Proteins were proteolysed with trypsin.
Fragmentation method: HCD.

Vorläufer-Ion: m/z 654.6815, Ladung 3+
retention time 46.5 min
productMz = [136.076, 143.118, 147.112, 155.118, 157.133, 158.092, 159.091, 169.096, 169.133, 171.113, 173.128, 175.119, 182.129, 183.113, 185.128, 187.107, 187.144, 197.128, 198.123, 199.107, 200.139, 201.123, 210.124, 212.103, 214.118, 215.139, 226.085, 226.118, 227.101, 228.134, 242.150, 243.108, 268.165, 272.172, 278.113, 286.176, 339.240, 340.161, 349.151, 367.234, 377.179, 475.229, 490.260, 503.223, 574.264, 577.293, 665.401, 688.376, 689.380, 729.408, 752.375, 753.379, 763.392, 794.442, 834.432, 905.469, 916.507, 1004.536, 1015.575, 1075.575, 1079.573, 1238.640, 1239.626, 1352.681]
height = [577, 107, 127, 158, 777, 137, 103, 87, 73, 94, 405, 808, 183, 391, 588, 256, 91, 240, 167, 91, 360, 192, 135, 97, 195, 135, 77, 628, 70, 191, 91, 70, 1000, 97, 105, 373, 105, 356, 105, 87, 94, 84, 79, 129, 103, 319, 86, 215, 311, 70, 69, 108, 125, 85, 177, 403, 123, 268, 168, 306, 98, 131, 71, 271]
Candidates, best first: {"ALTVPQNYAVAAK[Carboxymethyl]SLSDR": 0.75}
Precursor neutral mass: 1961.023 Da
Ion assignments: y(1)+ = 175.119, y(3)+ = 377.179, y(4)+ = 490.260, y(5)+ = 577.293, y(6)+ = 763.392, y(7)+ = 834.432, y(8)+ = 905.469, y(9)+ = 1004.536, y(10)+ = 1075.575, y(11)+ = 1238.640, y(12)+ = 1352.681, b(2)+ = 185.128, b(3)+ = 286.176, y(1)-NH3+ = 158.092, b(3)-H2O+ = 268.165, b(4)-H2O+ = 367.234, a(2)+ = 157.133, int. AV-CO = 143.118, int. VP-CO = 169.133, int. AV = 171.113, int. TV-CO = 173.128, int. TV-H2O = 183.113, int. LT-CO = 187.144, int. VP = 197.128, int. PQ-CO = 198.123, int. TV = 201.123, int. LT = 215.139, int. PQ = 226.118, int. AVA = 242.150, int. QN = 243.108, int. NY = 278.113, int. PQN = 340.161, int. NYA = 349.151, int. PQNY = 503.223, int. PQNYA = 574.264, Y immonium = 136.076